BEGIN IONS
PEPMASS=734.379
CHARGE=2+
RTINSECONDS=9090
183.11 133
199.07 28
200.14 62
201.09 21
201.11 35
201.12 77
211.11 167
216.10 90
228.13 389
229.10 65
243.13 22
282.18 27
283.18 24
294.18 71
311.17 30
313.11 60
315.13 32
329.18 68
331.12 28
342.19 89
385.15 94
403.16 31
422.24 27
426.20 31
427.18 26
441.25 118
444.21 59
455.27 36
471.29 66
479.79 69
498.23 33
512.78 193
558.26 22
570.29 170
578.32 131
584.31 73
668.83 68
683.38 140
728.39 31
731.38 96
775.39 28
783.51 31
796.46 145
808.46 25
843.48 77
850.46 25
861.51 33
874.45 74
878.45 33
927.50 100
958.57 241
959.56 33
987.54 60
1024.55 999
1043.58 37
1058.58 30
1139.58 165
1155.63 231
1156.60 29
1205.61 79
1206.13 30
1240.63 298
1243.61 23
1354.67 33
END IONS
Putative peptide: LNTDPMLLQ[+0.9840]FFK (0.99)
Modified residues: deamidation on Q9; Molecular formula: C69H106N14O19S; Matched intensity: 67%; Protein: Ubiquitin carboxyl-terminal hydrolase 7 (USP7, Q93009); Species: Homo sapiens; Measured neutral mass: 1466.743 Da
Identified fragments: {"1024.55": "y8", "228.13": "b2", "1240.63": "y10", "512.78": "y8(2+)", "570.29": "y4", "211.11": "b2-NH3", "1139.58": "y9", "796.46": "y6", "683.38": "y5", "441.25": "y3", "927.50": "y7", "731.38": "int PMLLQ[+0.9840]F", "216.10": "int NT", "342.19": "int PML", "584.31": "int PMLLQ[+0.9840]", "294.18": "y2", "329.18": "b3", "668.83": "y11-H2O(2+)", "229.10": "int PM", "200.14": "a2", "313.11": "int NTD-H2O", "444.21": "b4", "455.27": "int PMLL", "201.11": "int PM-CO", "1354.67": "y11", "426.20": "b4-H2O", "311.17": "b3-H2O", "331.12": "int NTD", "427.18": "b4-NH3", "243.13": "int LQ[+0.9840]"}

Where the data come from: Sample species: Homo sapiens. Conditions of this sample: run type: fraction series; material: cell lysate tryptic digest; method: 2D SCX-RP UHPLC-MS/MS, long gradients; fraction: SCX 20 mM salt step. The digest was prepared with trypsin. How were the ions fragmented? By HCD.